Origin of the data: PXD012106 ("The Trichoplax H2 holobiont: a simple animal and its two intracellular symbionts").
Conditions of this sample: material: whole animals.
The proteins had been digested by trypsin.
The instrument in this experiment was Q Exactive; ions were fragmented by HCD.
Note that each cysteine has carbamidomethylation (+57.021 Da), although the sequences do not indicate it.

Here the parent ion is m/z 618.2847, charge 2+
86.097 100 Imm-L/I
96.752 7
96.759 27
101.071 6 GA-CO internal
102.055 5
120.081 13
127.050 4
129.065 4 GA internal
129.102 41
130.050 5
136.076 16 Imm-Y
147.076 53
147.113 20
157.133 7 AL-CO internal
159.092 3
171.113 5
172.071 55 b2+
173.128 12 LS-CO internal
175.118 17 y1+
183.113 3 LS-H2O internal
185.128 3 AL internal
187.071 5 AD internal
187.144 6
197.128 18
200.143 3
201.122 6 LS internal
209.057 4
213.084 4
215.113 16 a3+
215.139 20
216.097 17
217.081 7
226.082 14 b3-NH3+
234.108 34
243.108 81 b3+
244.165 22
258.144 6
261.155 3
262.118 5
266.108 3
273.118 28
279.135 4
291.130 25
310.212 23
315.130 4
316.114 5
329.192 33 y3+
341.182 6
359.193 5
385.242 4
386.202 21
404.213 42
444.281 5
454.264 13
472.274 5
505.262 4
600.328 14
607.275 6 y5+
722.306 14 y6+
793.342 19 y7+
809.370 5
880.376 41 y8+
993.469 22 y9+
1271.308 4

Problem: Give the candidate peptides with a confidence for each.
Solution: NGALSADYN(+0.98)GPR (prob. 98%)

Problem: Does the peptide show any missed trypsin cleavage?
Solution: Missed sites: 0.

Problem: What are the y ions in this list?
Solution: y1, y3, y5, y6, y7, y8 and y9.

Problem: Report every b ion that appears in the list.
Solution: b2 and b3.

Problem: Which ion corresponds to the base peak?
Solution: The peak at m/z 86.097 is Imm-L/I: the immonium ion of leucine or isoleucine.